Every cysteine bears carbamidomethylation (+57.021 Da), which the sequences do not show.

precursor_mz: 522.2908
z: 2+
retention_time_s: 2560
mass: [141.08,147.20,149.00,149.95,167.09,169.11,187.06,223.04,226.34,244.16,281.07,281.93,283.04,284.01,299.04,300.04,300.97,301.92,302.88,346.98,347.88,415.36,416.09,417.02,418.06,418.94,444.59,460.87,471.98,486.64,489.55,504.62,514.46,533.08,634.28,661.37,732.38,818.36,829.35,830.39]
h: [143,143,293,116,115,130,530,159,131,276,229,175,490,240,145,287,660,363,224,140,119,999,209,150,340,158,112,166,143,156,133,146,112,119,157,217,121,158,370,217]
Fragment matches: y1+ 147.20; a2+ 187.06; y3-H2O+ 299.04; y3-NH3+ 300.04; y9++ 415.36; y4+ 418.06; y10++ 471.98; y7+ 661.37; y8+ 732.38; y9+ 829.35; y9+ isotope 830.39
Best match: TIPAGDATGLK [99%]
Modifications: none; Precursor mass error: +1.1 ppm; Share of listed intensity explained: 38%; Cleavages seen: 6 of 10; Protein: 2,4-diaminopentanoate dehydrogenase C-terminal domain-containing protein (HMPREF0389_01077, D6GQV1); Residues: 251-261; Protein's organism: Filifactor alocis; Measured neutral mass: 1042.567 Da

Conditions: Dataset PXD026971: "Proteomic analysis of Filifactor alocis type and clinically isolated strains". Sample from Filifactor alocis. For digestion, trypsin was used. Note that the data were acquired on Orbitrap Fusion with HCD fragmentation. Fragments were measured at unit resolution, so match them within 0.5 m/z.